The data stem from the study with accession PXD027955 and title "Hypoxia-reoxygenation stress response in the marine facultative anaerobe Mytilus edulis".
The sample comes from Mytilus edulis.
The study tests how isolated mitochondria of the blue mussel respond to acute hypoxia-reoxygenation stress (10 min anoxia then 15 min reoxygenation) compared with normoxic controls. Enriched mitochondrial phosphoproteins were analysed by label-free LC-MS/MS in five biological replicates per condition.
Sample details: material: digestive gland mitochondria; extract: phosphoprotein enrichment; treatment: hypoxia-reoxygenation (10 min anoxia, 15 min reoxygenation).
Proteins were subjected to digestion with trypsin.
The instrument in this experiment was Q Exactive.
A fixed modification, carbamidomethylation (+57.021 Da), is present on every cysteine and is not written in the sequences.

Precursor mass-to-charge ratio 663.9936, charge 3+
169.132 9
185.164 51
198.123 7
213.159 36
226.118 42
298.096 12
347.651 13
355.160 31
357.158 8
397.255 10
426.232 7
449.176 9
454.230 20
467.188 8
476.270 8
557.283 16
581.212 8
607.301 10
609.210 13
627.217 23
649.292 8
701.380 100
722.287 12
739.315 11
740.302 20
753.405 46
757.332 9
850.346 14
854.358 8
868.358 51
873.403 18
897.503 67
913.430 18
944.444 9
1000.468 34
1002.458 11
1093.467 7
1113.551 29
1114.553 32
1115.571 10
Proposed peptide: EAEHCIQPQPVPQEVTK 90%
Modified residues: only the fixed ones; Mass error: -1.8 ppm; Matched intensity: 54%; From protein: Protein 4.1 homolog,Cytoskeletal protein 4.1,Band 4.1-like protein 1,Band 4.1-like protein 2,Protein 4.1,Band 4.1-like protein 3 (MEDL_32026, A0A8S3SC82); Residues: 89-105; Taxon: Mytilus edulis; Precursor neutral mass: 1988.959 Da; Residues the ladder does not order: E1-H4, P8-Q9, P10-V11, P12-Q13, E14-K17
Peak labels: 198.123 is QP-28 internal, 226.118 is QP internal, 298.096 is HC internal, 355.160 is PQE internal, 449.176 is b4-18, 454.230 is VPQE internal, 467.188 is b4, 476.270 is y4, 609.210 is b5-18, 627.217 is b5, 701.380 is y6, 722.287 is b6-18, 740.302 is b6, 850.346 is b7-18, 868.358 is b7, 897.503 is y8, 913.430 is b16-18(2+), 1093.467 is b9